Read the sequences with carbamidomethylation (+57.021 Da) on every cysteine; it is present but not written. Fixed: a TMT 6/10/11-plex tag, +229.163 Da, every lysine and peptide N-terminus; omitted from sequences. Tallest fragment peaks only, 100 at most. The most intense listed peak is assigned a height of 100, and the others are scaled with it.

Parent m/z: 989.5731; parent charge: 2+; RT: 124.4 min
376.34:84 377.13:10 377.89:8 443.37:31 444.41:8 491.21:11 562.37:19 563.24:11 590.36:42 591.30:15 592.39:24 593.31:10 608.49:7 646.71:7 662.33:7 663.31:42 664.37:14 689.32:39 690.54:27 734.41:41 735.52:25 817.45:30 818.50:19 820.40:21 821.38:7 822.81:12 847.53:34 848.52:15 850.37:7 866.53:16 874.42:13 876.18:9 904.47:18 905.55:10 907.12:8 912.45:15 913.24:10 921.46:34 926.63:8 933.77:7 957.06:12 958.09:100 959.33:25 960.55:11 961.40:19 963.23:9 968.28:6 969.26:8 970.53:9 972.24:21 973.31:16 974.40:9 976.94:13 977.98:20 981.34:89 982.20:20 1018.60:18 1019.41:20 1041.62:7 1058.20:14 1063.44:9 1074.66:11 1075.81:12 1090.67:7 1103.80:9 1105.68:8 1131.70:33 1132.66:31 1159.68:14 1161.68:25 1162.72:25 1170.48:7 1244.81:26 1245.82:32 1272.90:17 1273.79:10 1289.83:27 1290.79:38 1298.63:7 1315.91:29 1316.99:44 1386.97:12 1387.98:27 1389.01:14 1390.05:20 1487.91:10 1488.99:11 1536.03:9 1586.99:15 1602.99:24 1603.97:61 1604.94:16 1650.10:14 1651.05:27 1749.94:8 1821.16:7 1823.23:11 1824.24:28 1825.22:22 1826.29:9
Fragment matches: y1 376.34 | y2 491.21 | y3 592.39 | y4 663.31 | y5 734.41 | y6 847.53 | y8 1074.66 | y9 1161.68 | y10 1289.83 | y12 1536.03 | b2 443.37 | b3 590.36 | b4 689.32 | b5 817.45 | b6 904.47 | b7 1018.60 | b8 1131.70 | b9 1244.81 | b10 1315.91 | b12 1487.91 | b13 1602.99 | b10-NH3 1298.63 | a3 562.37 | b2 13C 444.41 | b3 13C 591.30 | y3 13C 593.31 | y4 13C 664.37 | y5 13C 735.52 | b5 13C 818.50 | y6 13C 848.52 | b6 13C 905.55 | b12 13C 1488.99
Peptide matches:
#1 VNFVQSNLLAATDK (firm, 99%)
Modified residues: only the fixed ones | Molecular formula: C83[13C]8H150N20[15N]2O26 | Calculated monoisotopic mass: 1977.1301 Da | Mass error: +0.8 ppm | Bonds covered: 12 of 13 | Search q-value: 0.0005 | Source protein: Pre-mRNA-splicing factor SYF1 (PAPYR_5977, A0ABQ8ULS6) | Location: 714-727 | Cleavage: one end was not made by the enzyme

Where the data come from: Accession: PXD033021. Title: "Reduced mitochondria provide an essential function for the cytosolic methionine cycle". Source species: Paratrimastix pyriformis. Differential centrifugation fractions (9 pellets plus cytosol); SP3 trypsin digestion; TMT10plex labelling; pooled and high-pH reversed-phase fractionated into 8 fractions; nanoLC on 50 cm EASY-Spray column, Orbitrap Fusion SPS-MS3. Conditions of this sample: material: cells; tmt channels: differential centrifugation subcellular fractions (LOPIT). Protease: trypsin. Instrument and fragmentation method: Orbitrap Fusion, CID. Expect fragment mass errors of up to 0.5 m/z.